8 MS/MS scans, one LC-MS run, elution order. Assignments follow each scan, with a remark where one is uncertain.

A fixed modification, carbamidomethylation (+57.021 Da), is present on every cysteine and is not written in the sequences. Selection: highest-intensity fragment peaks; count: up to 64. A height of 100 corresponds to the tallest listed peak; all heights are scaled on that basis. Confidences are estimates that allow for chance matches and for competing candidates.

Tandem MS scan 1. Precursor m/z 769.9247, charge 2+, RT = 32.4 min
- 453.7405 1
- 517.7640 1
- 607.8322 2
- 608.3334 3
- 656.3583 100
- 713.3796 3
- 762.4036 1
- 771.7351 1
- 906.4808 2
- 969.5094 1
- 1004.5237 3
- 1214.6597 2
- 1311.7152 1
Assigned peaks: 1004.5237 = y10+; 1214.6597 = y12+ +PI; 607.8322 = y12++; 1311.7152 = y13+ +P; 656.3583 = y13++; 713.3796 = y14++ +N; 608.3334 = y12++ 13C
Possible identities:
1. INPPIGGDVESVTIK	fairly confident, 90%

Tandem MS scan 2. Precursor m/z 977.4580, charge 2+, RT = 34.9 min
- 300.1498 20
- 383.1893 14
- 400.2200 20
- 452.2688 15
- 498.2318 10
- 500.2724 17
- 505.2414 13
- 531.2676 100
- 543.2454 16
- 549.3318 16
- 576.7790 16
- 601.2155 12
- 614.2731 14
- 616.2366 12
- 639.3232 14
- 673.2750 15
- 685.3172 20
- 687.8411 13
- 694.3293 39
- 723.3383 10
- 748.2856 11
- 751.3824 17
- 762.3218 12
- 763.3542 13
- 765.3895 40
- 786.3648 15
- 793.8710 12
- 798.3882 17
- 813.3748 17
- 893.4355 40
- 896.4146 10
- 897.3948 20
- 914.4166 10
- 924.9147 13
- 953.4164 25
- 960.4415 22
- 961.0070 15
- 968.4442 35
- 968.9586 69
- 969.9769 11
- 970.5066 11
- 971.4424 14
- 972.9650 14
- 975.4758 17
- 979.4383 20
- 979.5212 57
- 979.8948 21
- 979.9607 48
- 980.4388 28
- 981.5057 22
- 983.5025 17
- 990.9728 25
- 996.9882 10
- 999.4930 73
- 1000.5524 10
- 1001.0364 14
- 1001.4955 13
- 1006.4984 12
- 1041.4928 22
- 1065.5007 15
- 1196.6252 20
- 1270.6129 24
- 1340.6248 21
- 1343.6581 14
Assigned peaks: 531.2676 = y5+; 694.3293 = y6+ +Y; 673.2750 = b7+; 786.3648 = b8+ +I; 914.4166 = b9+ +Q; 896.4146 = b9-H2O+; 897.3948 = b9-NH3+; 968.4442 = prec-H2O++
Possible identities:
1. QADTDAAIQFGAAYPMGAR	fairly confident, 90%
Protein: Glycine C-acetyltransferase (BB050_00222, A0AAC9GGL0)

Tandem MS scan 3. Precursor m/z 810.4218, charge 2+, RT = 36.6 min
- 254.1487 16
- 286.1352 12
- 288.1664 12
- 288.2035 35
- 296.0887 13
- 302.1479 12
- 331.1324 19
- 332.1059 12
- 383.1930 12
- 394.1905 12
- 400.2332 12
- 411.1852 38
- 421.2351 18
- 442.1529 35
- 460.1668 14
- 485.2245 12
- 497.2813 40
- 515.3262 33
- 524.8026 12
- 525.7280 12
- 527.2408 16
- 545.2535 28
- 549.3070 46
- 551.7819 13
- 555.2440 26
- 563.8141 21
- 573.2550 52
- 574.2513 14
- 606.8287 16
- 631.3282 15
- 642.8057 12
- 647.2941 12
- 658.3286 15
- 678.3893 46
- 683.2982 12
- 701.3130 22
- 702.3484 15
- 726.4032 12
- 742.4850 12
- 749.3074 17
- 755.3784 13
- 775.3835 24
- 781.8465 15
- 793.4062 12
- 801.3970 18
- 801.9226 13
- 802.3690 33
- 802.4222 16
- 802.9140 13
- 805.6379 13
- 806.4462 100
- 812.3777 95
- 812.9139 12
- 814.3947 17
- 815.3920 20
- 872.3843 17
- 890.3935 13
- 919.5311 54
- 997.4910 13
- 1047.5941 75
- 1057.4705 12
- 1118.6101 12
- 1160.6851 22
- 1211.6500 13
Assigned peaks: 288.2035 = y2+ +IR; 515.3262 = y4+ +NL; 678.3893 = y5+ +Y; 806.4462 = y6+ +Q; 919.5311 = y7+ +L; 1047.5941 = y8+ +Q; 1160.6851 = y9+ +I; 332.1059 = b3+ +ESD; 460.1668 = b4+ +Q; 573.2550 = b5+ +I; 701.3130 = b6+ +Q; 814.3947 = b7+ +L; 442.1529 = b4-H2O+; 555.2440 = b5-H2O+; 683.2982 = b6-H2O+; 545.2535 = a5+; 801.9226 = prec-NH3++; 802.4222 = prec-NH3++ 13C
Possible identities:
1. ESDQIQLQYNLIR	confident, 99%

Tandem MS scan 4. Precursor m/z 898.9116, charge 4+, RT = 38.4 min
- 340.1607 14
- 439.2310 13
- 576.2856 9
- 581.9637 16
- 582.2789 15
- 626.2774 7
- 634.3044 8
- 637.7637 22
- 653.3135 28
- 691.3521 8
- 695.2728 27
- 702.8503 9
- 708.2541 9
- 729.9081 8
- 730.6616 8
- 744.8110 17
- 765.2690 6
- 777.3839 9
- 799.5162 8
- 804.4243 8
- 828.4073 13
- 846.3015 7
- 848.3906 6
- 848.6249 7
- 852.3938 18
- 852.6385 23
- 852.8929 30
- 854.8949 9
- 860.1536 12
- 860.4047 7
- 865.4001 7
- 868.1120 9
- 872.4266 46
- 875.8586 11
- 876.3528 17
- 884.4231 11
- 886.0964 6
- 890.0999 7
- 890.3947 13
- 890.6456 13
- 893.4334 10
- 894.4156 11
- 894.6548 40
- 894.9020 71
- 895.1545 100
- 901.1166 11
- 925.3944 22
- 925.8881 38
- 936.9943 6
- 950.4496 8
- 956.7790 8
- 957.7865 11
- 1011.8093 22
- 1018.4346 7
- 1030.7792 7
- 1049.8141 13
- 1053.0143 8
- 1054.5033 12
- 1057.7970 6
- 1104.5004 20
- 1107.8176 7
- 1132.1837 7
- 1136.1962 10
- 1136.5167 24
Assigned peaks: 653.3135 = y11++; 702.8503 = y12++ +V; 872.4266 = y15++ +PQN; 1053.0143 = y18++ +DFV; 956.7790 = y25+++; 1136.1962 = y29+++; 852.3938 = y29++++; 637.7637 = b10++; 695.2728 = b11++ +D; 744.8110 = b12++ +V; 875.8586 = b14++ +DF; 925.3944 = b15++ +V; 894.4156 = prec-H2O++++; 894.6548 = prec-NH3++++; 340.1607 = internal-PQN; 439.2310 = internal-VPQN; 852.6385 = y29++++ 13C; 852.8929 = y29++++ 13C2; 876.3528 = b14++ 13C; 894.9020 = prec-NH3++++ 13C; 895.1545 = prec-NH3++++ 13C2; 925.8881 = b15++ 13C
Possible identities:
1. WPYDYSNPNHDVDFVPQNVPMKEGEEVLHH	fairly confident, 90%
Protein: Cytochrome c oxidase subunit 1 (coxN, A0A1G5AK85)

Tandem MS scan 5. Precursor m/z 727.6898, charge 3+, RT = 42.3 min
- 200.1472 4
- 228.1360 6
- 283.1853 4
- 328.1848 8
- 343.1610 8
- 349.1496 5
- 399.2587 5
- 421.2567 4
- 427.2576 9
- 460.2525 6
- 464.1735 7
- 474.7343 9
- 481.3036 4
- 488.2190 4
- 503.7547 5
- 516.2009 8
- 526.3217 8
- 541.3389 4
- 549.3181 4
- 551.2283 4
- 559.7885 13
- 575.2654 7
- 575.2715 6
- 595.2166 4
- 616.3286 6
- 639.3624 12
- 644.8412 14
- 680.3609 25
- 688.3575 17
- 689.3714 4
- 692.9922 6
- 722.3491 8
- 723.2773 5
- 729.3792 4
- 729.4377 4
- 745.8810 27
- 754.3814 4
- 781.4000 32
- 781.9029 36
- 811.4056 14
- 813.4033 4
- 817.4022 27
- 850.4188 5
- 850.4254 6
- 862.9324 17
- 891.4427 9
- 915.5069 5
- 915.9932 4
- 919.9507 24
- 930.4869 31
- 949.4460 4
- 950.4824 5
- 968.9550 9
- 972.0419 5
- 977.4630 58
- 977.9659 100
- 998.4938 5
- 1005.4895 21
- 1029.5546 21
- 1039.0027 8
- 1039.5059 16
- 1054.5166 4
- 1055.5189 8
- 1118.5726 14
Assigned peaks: 421.2567 = y3+ +VFR; 639.3624 = y5+ +AF; 754.3814 = y6+ +D; 811.4056 = y7+ +G; 474.7343 = y8++ +H; 1005.4895 = y9+ +G; 1118.5726 = y10+ +L; 559.7885 = y10++; 616.3286 = y11++ +L; 644.8412 = y12++ +G; 680.3609 = y13++ +A; 745.8810 = y14++ +M; 781.4000 = y15++ +A; 862.9324 = y16++ +Y; 891.4427 = y17++ +G; 919.9507 = y18++ +G; 977.4630 = y19++ +D; 228.1360 = b2+ +NL; 343.1610 = b3+ +D; 968.9550 = y19-NH3++; 349.1496 = internal-GGYA; 781.9029 = y15++ 13C; 977.9659 = y19++ 13C
Possible identities:
1. NLDGGYAMAGLLGHGDAFVFR	confident, 99%

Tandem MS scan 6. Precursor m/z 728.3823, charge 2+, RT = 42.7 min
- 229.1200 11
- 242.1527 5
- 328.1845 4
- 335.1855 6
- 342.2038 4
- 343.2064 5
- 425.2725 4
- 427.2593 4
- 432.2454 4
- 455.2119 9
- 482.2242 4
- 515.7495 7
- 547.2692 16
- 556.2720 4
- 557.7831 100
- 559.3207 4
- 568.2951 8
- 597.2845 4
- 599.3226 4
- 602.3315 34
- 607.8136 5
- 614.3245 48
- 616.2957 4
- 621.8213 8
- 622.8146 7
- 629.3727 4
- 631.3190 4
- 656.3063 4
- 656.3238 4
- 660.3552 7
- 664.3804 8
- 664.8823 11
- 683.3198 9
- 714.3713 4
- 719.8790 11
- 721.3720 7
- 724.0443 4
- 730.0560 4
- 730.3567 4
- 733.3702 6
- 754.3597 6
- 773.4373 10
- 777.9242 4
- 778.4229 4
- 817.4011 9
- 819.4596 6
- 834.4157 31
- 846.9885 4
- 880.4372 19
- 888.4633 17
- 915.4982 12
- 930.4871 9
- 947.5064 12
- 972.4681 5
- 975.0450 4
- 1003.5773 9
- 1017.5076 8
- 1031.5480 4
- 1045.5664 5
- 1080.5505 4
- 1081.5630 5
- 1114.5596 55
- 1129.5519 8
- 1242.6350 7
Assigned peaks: 432.2454 = y4+; 547.2692 = y5+ +D; 660.3552 = y6+ +I; 773.4373 = y7+ +L; 888.4633 = y8+ +D; 1017.5076 = y9+ +E; 1114.5596 = y10+ +P; 557.7831 = y10++; 614.3245 = y11++ +L; 229.1200 = b2+ +ID; 342.2038 = b3+ +L; 568.2951 = b5+ +PE; 683.3198 = b6+ +D; 455.2119 = internal-DLPE
Possible identities:
1. IDLPEDLIDAVDK	confident, 99%

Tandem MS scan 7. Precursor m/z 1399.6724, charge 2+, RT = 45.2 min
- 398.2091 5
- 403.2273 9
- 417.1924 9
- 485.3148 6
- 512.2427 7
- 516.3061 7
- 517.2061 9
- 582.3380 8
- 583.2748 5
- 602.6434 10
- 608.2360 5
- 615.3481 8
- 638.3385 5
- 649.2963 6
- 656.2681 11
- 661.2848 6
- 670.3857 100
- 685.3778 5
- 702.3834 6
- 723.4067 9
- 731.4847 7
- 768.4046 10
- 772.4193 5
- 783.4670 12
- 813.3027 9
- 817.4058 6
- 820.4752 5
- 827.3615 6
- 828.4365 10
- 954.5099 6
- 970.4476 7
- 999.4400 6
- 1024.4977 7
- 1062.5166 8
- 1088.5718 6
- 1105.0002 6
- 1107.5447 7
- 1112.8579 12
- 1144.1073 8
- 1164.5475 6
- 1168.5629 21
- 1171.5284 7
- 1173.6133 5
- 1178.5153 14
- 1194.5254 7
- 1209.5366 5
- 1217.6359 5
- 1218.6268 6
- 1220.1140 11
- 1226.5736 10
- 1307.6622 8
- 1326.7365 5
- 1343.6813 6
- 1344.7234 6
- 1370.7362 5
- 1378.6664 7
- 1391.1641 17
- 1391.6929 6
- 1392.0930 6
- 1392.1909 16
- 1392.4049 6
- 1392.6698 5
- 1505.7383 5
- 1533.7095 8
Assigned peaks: 403.2273 = y4+; 516.3061 = y5+ +L; 670.3857 = y7+ +PG; 783.4670 = y8+ +I; 1344.7234 = y13+; 1178.5153 = b11+; 608.2360 = b5-H2O+; 1391.1641 = prec-NH3++
Possible identities:
1. EGEYFEGPAVVFEGEFEVIPGLQAGK	tentative, 60%

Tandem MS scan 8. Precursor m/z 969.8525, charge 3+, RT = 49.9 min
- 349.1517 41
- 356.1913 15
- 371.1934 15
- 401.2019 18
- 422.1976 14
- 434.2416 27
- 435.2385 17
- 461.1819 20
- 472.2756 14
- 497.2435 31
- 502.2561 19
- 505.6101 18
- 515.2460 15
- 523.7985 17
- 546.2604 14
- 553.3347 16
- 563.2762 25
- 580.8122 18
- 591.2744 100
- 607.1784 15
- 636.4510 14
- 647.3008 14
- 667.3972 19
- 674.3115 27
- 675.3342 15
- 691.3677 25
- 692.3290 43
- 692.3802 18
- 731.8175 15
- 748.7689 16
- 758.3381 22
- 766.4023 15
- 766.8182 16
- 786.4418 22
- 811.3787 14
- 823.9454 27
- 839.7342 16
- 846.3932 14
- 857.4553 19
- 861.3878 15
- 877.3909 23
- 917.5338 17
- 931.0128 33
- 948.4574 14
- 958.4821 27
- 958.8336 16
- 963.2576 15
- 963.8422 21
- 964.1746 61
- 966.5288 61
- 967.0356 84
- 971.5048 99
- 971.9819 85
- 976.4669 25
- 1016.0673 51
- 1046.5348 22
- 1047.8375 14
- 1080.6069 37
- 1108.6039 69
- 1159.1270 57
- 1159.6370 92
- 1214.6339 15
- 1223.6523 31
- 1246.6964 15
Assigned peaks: 691.3677 = y6+; 917.5338 = y8+ +LI; 523.7985 = y9++ +E; 1246.6964 = y11+ +SL; 823.9454 = y15++; 931.0128 = y17++ +TI; 966.5288 = y18++ +A; 1016.0673 = y19++ +V; 1108.6039 = y21++ +GQ; 1159.1270 = y22++ +T; 1223.6523 = y23++ +E; 349.1517 = b3+ +FSN; 591.2744 = b5+ +LE; 692.3290 = b6+ +T; 877.3909 = b8+ +GQ; 976.4669 = b9+ +V; 786.4418 = y7-H2O+; 1214.6339 = y23-H2O++; 674.3115 = b6-H2O+; 563.2762 = a5+; 963.8422 = prec-H2O+++; 964.1746 = prec-NH3+++; 356.1913 = internal-GQVA; 401.2019 = internal-LETG; 967.0356 = y18++ 13C; 1159.6370 = y22++ 13C
Possible identities:
1. FSNLETGQVATIDATISLELITEASKR	fairly confident, 90%

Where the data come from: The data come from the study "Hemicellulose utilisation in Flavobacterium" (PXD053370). The sample was taken from Flavobacterium sp. F52. Cultures harvested at mid-late growth, lysed by boiling in LDS buffer, single SDS-PAGE gel band excised, reduced/alkylated, trypsin digested; nanoLC-ESI-MS/MS on Orbitrap Fusion, 60 min gradient, 25 cm column; MaxQuant LFQ. Experimental condition: material: whole cells; medium: minimal A medium with glucose. Enzyme: trypsin. For these measurements the instrument was Orbitrap Fusion.